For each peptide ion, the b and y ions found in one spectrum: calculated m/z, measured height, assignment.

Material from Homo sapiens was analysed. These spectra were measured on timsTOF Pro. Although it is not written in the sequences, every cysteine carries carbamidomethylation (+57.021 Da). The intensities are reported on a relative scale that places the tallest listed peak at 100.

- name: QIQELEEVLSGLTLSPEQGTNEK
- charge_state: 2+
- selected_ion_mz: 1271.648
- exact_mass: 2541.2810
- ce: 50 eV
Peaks
370.208: 46 = b3;
390.198: 66 = y3;
491.246: 25 = y4;
499.251: 10 = b4;
548.267: 100 = y5;
612.335: 64 = b5;
676.326: 12 = y6;
741.378: 54 = b6;
805.369: 43 = y7;
870.420: 61 = b7;
902.421: 82 = y8;
969.489: 54 = b8;
989.453: 59 = y9;
1082.573: 24 = b9;
1102.537: 50 = y10;
1169.605: 26 = b10;
1203.585: 46 = y11;
1226.626: 11 = b11;
1316.669: 36 = y12;
1339.710: 27 = b12;
1373.691: 87 = y13;
1440.758: 44 = b13;
1460.723: 15 = y14;
1553.842: 69 = b14;
1573.807: 46 = y15;
1640.874: 24 = b15

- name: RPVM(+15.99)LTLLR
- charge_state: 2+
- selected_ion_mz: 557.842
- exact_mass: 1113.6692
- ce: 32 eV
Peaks
353.230: 80 = b3;
401.287: 26 = y3;
500.265: 62 = b4;
502.335: 74 = y4;
613.349: 100 = b5;
615.419: 29 = y5;
714.397: 13 = b6;
762.454: 33 = y6;
827.481: 40 = b7;
861.523: 26 = y7;
940.565: 56 = b8;
958.575: 48 = y8

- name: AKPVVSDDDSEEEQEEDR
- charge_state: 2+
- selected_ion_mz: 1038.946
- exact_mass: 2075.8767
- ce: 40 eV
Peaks
290.146: 34 = y2;
419.188: 60 = y3;
495.329: 93 = b5;
548.231: 62 = y4;
582.361: 71 = b6;
676.290: 54 = y5;
697.388: 100 = b7;
805.332: 79 = y6;
812.415: 37 = b8;
934.375: 66 = y7;
1143.516: 99 = b11;
1150.449: 54 = y9;
1380.503: 41 = y11;
1582.562: 44 = y13

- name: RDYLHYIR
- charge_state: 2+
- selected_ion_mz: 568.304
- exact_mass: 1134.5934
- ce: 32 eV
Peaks
272.135: 26 = b2;
288.203: 34 = y2;
435.199: 38 = b3;
451.266: 60 = y3;
548.283: 100 = b4;
588.325: 31 = y4;
685.342: 91 = b5;
701.409: 44 = y5;
848.405: 19 = b6;
864.473: 48 = y6;
961.489: 26 = b7;
979.500: 46 = y7

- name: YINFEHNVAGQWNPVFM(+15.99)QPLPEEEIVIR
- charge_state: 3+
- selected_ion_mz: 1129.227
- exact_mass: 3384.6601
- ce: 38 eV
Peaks
288.203: 63 = y2;
387.271: 9 = y3;
391.198: 64 = b3;
500.355: 54 = y4;
549.314: 100 = y9²⁺;
597.840: 51 = y10²⁺;
629.398: 52 = y5;
637.302: 62 = b11²⁺;
661.869: 63 = y11²⁺;
735.387: 26 = y12²⁺;
758.441: 16 = y6;
787.363: 33 = b13²⁺;
804.367: 22 = b6;
808.921: 63 = y13²⁺;
835.889: 41 = b14²⁺;
885.423: 49 = b15²⁺;
906.982: 57 = y15²⁺;
918.410: 63 = b7;
958.958: 41 = b16²⁺;
964.003: 36 = y16²⁺;
984.536: 78 = y8;
1017.479: 43 = b8;
1032.475: 52 = b17²⁺;
1057.043: 36 = y17²⁺;
1088.516: 23 = b9;
1096.505: 66 = b18²⁺;
1145.537: 31 = b10;
1149.583: 63 = y19²⁺;
1185.102: 47 = y20²⁺;
1194.673: 55 = y10;
1201.573: 45 = b20²⁺;
1234.636: 38 = y21²⁺;
1291.657: 59 = y22²⁺;
1322.731: 9 = y11;
1459.675: 33 = b12

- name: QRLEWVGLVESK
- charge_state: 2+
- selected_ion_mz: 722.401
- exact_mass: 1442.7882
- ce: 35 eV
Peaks
234.145: 96 = y2;
363.187: 100 = y3;
462.256: 34 = y4;
527.294: 45 = b4;
632.361: 38 = y6;
713.373: 44 = b5;
812.441: 19 = b6;
869.463: 69 = b7;
917.509: 47 = y8;
982.547: 34 = b8;
1081.615: 32 = b9;
1159.636: 54 = y10;
1297.690: 47 = b11

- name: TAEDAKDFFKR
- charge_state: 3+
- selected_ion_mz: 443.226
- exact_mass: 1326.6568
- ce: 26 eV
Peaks
303.214: 20 = y2;
356.692: 32 = y5²⁺;
420.740: 19 = y6²⁺;
450.282: 13 = y3;
456.259: 45 = y7²⁺;
513.772: 24 = y8²⁺;
578.293: 23 = y9²⁺;
597.351: 72 = y4;
613.812: 23 = y10²⁺;
712.378: 100 = y5;
840.473: 13 = y6;
911.510: 16 = y7;
1026.537: 11 = y8;
1155.579: 11 = y9

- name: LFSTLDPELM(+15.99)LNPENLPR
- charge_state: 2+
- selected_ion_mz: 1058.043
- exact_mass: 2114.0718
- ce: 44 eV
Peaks
261.160: 37 = b2;
272.172: 85 = y2;
385.256: 100 = y3;
449.239: 35 = b4;
499.299: 50 = y4;
562.324: 55 = b5;
677.350: 90 = b6;
725.394: 28 = y6;
839.437: 85 = y7;
903.446: 49 = b8;
1099.556: 57 = y9;
1163.565: 30 = b10;
1212.641: 14 = y10;
1438.736: 43 = y12

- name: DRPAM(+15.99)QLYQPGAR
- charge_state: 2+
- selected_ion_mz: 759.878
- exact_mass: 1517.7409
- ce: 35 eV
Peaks
272.135: 70 = b2;
303.178: 57 = y3;
400.230: 75 = y4;
715.319: 86 = b6;
991.467: 35 = b8;
1079.530: 17 = y9;
1119.525: 100 = b9;
1247.620: 76 = y11

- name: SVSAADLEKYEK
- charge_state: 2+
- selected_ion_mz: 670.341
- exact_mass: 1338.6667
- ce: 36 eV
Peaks
274.140: 59 = b3;
439.219: 30 = y3;
531.241: 62 = b6;
567.314: 75 = y4;
644.325: 48 = b7;
696.356: 100 = y5;
809.440: 50 = y6;
924.467: 50 = y7;
995.504: 51 = y8;
1064.526: 70 = b10;
1066.542: 14 = y9;
1153.573: 56 = y10

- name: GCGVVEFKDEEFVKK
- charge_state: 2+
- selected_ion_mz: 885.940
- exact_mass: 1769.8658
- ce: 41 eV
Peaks
218.059: 57 = b2;
275.081: 43 = b3;
275.208: 64 = y2;
374.149: 100 = b4;
374.276: 36 = y3;
473.218: 28 = b5;
521.345: 40 = y4;
602.260: 36 = b6;
650.387: 43 = y5;
749.329: 21 = b7;
779.430: 27 = y6;
877.424: 20 = b8;
894.457: 17 = y7;
992.451: 32 = b9;
1022.552: 27 = y8;
1121.493: 21 = b10;
1169.620: 22 = y9;
1250.536: 26 = b11;
1298.663: 11 = y10;
1397.604: 25 = b12;
1397.731: 14 = y11;
1496.673: 17 = b13;
1553.821: 20 = y13

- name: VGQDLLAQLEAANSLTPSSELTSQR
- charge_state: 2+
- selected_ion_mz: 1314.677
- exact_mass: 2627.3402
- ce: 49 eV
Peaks
303.178: 65 = y2;
513.267: 15 = b5;
604.341: 45 = y5;
626.351: 85 = b6;
697.388: 100 = b7;
907.448: 73 = y8;
938.531: 34 = b9;
1004.501: 17 = y9;
1105.548: 62 = y10;
1305.664: 77 = y12;
1419.707: 18 = y13

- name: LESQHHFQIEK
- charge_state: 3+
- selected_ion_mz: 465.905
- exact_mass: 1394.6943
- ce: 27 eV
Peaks
243.134: 30 = b2;
259.153: 28 = y4²⁺;
276.155: 54 = y2;
389.239: 12 = y3;
469.746: 51 = y7²⁺;
504.238: 41 = b8²⁺;
517.298: 38 = y4;
533.775: 43 = y8²⁺;
577.291: 93 = y9²⁺;
641.812: 100 = y10²⁺;
664.366: 47 = y5;
801.425: 38 = y6;
879.411: 6 = b7;
938.484: 13 = y7;
1007.469: 28 = b8

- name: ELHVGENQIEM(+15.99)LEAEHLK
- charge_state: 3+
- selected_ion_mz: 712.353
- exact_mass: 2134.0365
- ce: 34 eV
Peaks
240.134: 55 = b4²⁺;
243.134: 78 = b2;
260.197: 38 = y2;
333.166: 53 = b6²⁺;
380.193: 28 = b3;
390.188: 41 = b7²⁺;
397.256: 36 = y3;
454.217: 73 = b8²⁺;
479.261: 100 = b4;
493.752: 59 = y8²⁺;
510.759: 33 = b9²⁺;
526.298: 31 = y4;
536.283: 16 = b5;
558.274: 61 = y9²⁺;
575.280: 43 = b10²⁺;
597.336: 47 = y5;
614.816: 44 = y10²⁺;
665.325: 48 = b6;
726.378: 83 = y6;
779.368: 40 = b7;
839.462: 45 = y7;
878.433: 55 = y15²⁺;
907.427: 54 = b8;
938.431: 30 = b16²⁺;
946.962: 40 = y16²⁺;
986.498: 8 = y8;
1003.504: 14 = y17²⁺;
1020.511: 30 = b9;
1115.540: 35 = y9;
1149.553: 14 = b10;
1296.589: 15 = b11